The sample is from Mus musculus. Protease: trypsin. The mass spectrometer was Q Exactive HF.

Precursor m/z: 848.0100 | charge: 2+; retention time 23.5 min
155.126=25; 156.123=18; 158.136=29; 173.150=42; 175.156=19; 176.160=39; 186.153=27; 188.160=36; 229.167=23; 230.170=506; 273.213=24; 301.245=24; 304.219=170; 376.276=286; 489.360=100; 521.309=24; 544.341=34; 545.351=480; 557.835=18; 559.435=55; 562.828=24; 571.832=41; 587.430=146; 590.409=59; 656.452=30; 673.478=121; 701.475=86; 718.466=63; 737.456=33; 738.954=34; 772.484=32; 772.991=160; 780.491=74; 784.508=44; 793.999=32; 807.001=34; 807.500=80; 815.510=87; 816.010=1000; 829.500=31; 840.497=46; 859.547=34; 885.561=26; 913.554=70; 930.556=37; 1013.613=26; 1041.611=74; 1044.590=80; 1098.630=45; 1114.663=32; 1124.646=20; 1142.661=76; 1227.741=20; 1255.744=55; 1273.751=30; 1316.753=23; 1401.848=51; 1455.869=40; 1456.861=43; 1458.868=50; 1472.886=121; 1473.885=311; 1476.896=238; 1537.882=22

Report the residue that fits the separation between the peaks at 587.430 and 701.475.
Peak-to-peak difference 114.045; matches asparagine (N), residue mass 114.043.

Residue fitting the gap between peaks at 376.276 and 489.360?
A gap of 113.084 fits leucine or isoleucine (L/I), residue mass 113.084.

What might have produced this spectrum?
(+229.16)-K(+229.16)NM(+15.99)EQTIK(+229.16)
Confidence in the match: very high, 99%
Not ruled out: -

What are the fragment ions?
376.276: y1, 489.360: y2, 590.409: y3, 718.466: y4, 587.430: b1, 701.475: b2, 829.500: y5-H2O, 1044.590: y7-CH4SO, 784.508: b3-CH4SO, 913.554: b4-CH4SO, 1041.611: b5-CH4SO, 1142.661: b6-CH4SO, 1255.744: b7-CH4SO, 559.435: a1, 673.478: a2, 816.010: parent-CH4SO++, 230.170: intact tag

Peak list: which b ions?
b1 and b2.

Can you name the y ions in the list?
y1, y2, y3 and y4.

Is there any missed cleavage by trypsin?
Uncut after K1; total 1.